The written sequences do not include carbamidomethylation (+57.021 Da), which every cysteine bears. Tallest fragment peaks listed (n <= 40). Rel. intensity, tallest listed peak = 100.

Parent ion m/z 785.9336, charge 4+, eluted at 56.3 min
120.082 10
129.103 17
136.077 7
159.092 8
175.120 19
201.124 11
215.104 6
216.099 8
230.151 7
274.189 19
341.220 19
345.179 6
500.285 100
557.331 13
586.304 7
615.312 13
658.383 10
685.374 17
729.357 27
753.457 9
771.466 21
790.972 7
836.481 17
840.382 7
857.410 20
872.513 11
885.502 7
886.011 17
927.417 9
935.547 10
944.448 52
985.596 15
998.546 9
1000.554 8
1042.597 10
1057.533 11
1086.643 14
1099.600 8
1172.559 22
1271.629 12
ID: TKDVLTITLTPKVTCVVVDISQNDPEVR [0.99]
Molecular formula: C136H234N36O46S; Error: +8.1 ppm; Bond coverage: 20 of 27; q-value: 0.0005
Marked peaks: y1 (175.120), VT internal (201.124), DV internal (215.104), SQ internal (216.099), b2 (230.151), y2 (274.189), b3 (345.179), y4 (500.285), b5 (557.331), PKVTC internal (586.304), y5 (615.312), b6 (658.383), PKVTCV internal (685.374), y6 (729.357), b7-H2O (753.457), b7 (771.466), b15²⁺ (836.481), y7-NH3 (840.382), y7 (857.410), b8 (872.513), b16²⁺ (886.011), y8-NH3 (927.417), b17²⁺ (935.547), y8 (944.448), b9 (985.596), b19²⁺ (1042.597), y9 (1057.533), b10 (1086.643), y10 (1172.559), y11 (1271.629)

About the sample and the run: The biological material was derived from Homo sapiens. Proteins were cut into peptides with trypsin. Setup: Q Exactive, HCD.